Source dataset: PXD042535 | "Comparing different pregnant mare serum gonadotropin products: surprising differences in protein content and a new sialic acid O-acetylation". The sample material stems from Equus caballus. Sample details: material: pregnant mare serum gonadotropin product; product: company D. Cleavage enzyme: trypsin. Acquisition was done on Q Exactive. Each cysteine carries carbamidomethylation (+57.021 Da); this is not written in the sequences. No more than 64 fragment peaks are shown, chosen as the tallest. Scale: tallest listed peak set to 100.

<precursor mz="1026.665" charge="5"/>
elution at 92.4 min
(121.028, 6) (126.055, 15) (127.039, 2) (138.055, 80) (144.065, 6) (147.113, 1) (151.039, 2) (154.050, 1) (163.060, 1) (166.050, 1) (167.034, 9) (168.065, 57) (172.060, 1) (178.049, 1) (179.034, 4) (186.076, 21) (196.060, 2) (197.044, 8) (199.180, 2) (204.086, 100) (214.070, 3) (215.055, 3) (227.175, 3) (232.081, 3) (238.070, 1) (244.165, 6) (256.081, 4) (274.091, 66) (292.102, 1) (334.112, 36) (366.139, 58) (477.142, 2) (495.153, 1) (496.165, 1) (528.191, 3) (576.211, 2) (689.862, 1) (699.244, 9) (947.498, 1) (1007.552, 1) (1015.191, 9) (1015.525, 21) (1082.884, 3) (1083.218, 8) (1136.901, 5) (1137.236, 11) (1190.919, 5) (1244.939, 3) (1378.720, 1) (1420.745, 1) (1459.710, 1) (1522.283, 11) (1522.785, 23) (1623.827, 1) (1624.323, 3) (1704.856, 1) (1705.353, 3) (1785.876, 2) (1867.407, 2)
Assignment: no confident match
Precursor neutral mass: 5128.289 Da